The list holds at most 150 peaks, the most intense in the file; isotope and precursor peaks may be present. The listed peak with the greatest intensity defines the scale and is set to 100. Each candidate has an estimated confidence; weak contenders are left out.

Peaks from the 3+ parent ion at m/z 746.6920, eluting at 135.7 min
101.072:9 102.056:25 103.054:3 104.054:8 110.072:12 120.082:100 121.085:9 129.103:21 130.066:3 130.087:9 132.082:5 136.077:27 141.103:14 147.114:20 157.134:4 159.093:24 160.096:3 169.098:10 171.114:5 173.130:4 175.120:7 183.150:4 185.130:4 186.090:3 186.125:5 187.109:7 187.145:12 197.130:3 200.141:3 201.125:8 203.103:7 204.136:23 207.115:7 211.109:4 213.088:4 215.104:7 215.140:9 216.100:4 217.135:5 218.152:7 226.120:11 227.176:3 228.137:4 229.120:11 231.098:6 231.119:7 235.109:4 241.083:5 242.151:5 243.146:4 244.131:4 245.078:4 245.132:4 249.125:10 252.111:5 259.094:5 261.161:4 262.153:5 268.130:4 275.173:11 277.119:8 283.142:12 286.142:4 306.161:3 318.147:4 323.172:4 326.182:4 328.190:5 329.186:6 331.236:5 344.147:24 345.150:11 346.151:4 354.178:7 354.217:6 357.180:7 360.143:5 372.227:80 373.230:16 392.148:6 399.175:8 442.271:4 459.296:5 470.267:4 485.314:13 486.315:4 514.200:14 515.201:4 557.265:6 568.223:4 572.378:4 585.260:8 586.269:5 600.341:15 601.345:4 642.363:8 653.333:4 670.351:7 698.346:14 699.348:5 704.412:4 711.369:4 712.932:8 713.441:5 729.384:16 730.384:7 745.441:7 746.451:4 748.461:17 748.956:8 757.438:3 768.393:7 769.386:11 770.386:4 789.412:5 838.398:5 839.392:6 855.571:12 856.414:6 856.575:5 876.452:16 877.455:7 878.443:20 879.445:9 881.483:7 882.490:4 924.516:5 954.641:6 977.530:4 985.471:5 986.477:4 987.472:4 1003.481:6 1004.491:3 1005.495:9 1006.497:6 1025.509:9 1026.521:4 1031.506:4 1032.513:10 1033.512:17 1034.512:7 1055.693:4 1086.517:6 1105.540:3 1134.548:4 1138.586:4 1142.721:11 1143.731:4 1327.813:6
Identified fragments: imm F = 120.082 | y4 = 372.227 | imm E = 102.056 | imm W = 159.093 | y2 = 204.136 | y1-H2O = 129.103 | y1 = 147.114 | y7 = 729.384 | y8 = 876.452 | y4 iso1 = 373.230 | y6 = 600.341 | int(PA-CO) = 141.103 | b5 = 698.346 | y5 = 485.314 | imm H = 110.072 | b6 = 769.386 | y3 = 275.173 | int(PAG) = 226.120 | int(DL) = 229.120 | int(PA) = 169.098 | int(FT) = 249.125 | y1-NH3 = 130.087 | imm F iso1 = 121.085 | y9 = 1005.495 | int(DL-CO) = 201.125 | b4 = 585.260 | int(EF) = 277.119 | y7 iso1 = 730.384 | y8 iso1 = 877.455 | a5 = 670.351 | int(TE-CO) = 203.103 | int(SF-CO) = 207.115 | y2-NH3 = 187.109 | b7-NH3 = 839.392 | int(FED) = 392.148 | int(TE) = 231.098 | y9 iso1 = 1006.497 | b9-H2O = 1086.517 | y4-H2O = 354.217 | a4 = 557.265 | b7 = 856.414 | b8 = 1003.481 | y2-H2O = 186.125 | b7-H2O = 838.398 | b5 iso1 = 699.348 | int(TEE) = 360.143 | int(EE) = 259.094 | int(EE-H2O) = 241.083 | int(NH) = 252.111 | b8-H2O = 985.471 | y6 iso1 = 601.345 | int(IA) = 185.130 | int(SF) = 235.109 | b8-H2O iso1 = 986.477 | b6 iso1 = 770.386 | y5 iso1 = 486.315 | int(TE-H2O) = 213.088 | int(IA-CO) = 157.134 | int(ED) = 245.078 | y10 = 1134.548 | y7-H2O = 711.369 | b8-H2O iso2 = 987.472 | b8 iso1 = 1004.491 | imm W iso1 = 160.096 | a2 = 306.161
Sequences that fit:
* WFNHIASFTEEFEDLPAGK, probability 99%
PTMs: none | Formula: C105H144N24O31 | Intensity explained: 56% | Backbone bonds with an ion: 15 of 18 | Taxon: Candida albicans | Order not shown by the fragments: W1-H4

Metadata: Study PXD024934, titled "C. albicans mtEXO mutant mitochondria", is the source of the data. The specimen is from Candida albicans. Sample conditions: material: isolated mitochondria; extract: FASP trypsin digest. Peptides were generated by digestion with trypsin. Recorded with HCD fragmentation (instrument: LTQ Orbitrap Elite).